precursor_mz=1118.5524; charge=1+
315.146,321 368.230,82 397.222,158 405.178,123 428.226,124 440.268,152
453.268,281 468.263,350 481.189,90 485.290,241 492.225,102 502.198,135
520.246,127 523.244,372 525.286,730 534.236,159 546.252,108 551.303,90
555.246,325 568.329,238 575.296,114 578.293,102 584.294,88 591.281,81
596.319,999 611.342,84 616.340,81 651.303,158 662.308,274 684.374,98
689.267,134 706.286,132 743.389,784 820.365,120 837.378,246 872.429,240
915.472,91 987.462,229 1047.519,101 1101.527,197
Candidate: APIWQFEDL
Confidence: confident
PTMs: none | Chemical formula: C54H75N11O15 | Mass error: +0.6 ppm | Share of listed intensity explained: 66% | Bonds covered: 7 of 8 | Protein: Lysosomal Pro-X carboxypeptidase (PRCP, P42785) | Protein positions: 204-212 | Taxon: Homo sapiens | Neutral mass: 1117.545 Da
Interpreted peaks: internal-WQ 315.15, internal-PIW 397.22, internal-QFE 405.18, internal-IWQ 428.23, a4 440.27, b4 468.26, y4 523.24, internal-PIWQ 525.29, a5 568.33, internal-IWQF 575.30, b5 596.32, y5 651.30, b6 743.39, y6-NH3 820.37, y6 837.38, b7 872.43, b8 987.46, y8 1047.52, parent-NH3 1101.53

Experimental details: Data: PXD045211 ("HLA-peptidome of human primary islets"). The sample is from Homo sapiens. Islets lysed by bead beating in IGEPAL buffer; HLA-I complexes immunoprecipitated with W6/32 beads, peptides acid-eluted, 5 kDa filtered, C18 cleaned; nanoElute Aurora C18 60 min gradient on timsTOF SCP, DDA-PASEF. Conditions of this sample: material: pancreatic islets; clinical group: non-diabetic donor; treatment: none (untreated); extract: HLA class I-bound peptides (W6/32 immunoprecipitation). Protease: none. Spectra were acquired on timsTOF SCP.